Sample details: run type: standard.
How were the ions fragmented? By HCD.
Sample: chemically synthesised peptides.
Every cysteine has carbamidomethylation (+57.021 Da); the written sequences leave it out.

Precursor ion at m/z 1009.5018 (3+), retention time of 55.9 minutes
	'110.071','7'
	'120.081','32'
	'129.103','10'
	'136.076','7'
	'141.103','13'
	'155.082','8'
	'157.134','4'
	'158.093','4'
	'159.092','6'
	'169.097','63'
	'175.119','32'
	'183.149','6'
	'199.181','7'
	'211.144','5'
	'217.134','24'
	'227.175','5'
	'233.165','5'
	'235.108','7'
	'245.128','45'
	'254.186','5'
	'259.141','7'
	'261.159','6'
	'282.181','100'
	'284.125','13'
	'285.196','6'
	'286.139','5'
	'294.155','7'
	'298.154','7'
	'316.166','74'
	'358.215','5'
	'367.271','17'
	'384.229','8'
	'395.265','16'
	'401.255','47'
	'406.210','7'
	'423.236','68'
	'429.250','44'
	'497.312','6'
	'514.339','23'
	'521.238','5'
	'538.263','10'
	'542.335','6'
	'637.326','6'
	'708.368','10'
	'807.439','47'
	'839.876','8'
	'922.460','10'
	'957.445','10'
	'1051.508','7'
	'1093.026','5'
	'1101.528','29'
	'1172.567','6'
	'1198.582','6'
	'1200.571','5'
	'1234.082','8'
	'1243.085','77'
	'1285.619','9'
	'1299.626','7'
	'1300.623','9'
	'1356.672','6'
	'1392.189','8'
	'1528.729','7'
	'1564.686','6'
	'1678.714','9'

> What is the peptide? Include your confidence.
FPALIPGEPGRSFEGSVSFEDVAVDFTR
Probability: 99%

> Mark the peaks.
175.12 is y(1) | 423.24 is y(3) | 538.26 is y(4) | 637.33 is y(5) | 708.37 is y(6) | 807.44 is y(7) | 922.46 is y(8) | 1051.51 is y(9) | 1198.58 is y(10) | 1528.73 is y(14) | 1101.53 is y(20)++ | 1243.09 is y(23)++ | 1299.63 is y(24)++ | 245.13 is b(2) | 316.17 is b(3) | 429.25 is b(4) | 542.34 is b(5) | 158.09 is y(1)-NH3 | 259.14 is y(2)-NH3 | 406.21 is y(3)-NH3 | 521.24 is y(4)-NH3 | 1234.08 is y(23)-H2O++ | 298.15 is b(3)-H2O | 217.13 is a(2) | 401.26 is a(4) | 514.34 is a(5) | 141.10 is internal-PA-CO | 155.08 is internal-PG | 169.10 is internal-PA | 183.15 is internal-IP-CO | 199.18 is internal-LI-CO | 211.14 is internal-IP | 227.18 is internal-LI | 235.11 is internal-SF | 282.18 is internal-PAL | 284.13 is internal-PGE | 286.14 is internal-DVA | 395.27 is internal-PALI | 120.08 is immonium F